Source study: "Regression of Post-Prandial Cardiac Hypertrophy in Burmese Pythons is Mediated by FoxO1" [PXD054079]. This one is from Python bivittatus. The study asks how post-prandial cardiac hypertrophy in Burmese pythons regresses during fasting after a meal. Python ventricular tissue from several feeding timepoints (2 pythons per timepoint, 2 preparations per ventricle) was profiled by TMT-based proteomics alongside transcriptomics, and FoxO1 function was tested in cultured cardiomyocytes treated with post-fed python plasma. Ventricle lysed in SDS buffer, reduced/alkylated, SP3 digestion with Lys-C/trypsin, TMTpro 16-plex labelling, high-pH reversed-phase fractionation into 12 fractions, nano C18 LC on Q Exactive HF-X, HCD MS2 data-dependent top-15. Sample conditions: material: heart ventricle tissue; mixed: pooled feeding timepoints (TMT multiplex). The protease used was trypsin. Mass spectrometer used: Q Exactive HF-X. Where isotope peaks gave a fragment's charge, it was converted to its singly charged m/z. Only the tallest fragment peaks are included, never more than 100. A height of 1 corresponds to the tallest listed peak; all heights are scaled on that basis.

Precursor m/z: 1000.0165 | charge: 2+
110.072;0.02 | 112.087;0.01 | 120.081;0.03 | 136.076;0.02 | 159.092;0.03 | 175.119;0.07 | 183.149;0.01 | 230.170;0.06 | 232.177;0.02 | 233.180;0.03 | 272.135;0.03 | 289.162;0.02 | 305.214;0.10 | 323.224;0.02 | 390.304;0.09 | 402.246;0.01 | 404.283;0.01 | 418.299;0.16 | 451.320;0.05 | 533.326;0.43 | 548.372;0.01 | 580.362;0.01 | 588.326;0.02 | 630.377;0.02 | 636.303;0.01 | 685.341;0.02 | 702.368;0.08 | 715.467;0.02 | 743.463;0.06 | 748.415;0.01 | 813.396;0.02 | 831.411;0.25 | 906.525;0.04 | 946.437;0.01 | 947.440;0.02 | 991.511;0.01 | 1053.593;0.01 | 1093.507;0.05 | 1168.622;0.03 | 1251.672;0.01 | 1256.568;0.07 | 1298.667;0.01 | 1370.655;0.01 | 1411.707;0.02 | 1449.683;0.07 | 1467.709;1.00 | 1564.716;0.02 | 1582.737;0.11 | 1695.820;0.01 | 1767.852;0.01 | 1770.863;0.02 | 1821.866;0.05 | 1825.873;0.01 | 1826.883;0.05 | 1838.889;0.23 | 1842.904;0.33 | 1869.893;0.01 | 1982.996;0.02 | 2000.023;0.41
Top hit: [TMTpro]-IDPIYFDENWLNR, probability 99%
Modifications: a TMTpro tag on the N-terminus | Formula: C87[13C]7H136N20[15N]2O26 | Calculated mass: 1998.0172 Da | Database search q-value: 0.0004 | From protein: Protein Hook homolog 3 (HOOK3, A0A9F2NB47) | Organism: Python bivittatus | Observed mass: 1998.018 Da | Order not shown by the fragments: none
Peak annotations: imm R-NH3 112.087 | imm F 120.081 | imm Y 136.076 | imm W 159.092 | y1 175.119 | y2-NH3 272.135 | y2 289.162 | tag ion 305.214 | a1 390.304 | y3 402.246 | b1 418.299 | b2 533.326 | y4 588.326 | b3 630.377 | int PIYFD 636.303 | y5 702.368 | a4 715.467 | b4 743.463 | y6-H2O 813.396 | y6 831.411 | b5 906.525 | y7 946.437 | parent-NH3++ 991.511 | b6 1053.593 | y8 1093.507 | b7 1168.622 | y9 1256.568 | b9 1411.707 | y11-NH3 1449.683 | y12-NH3 1564.716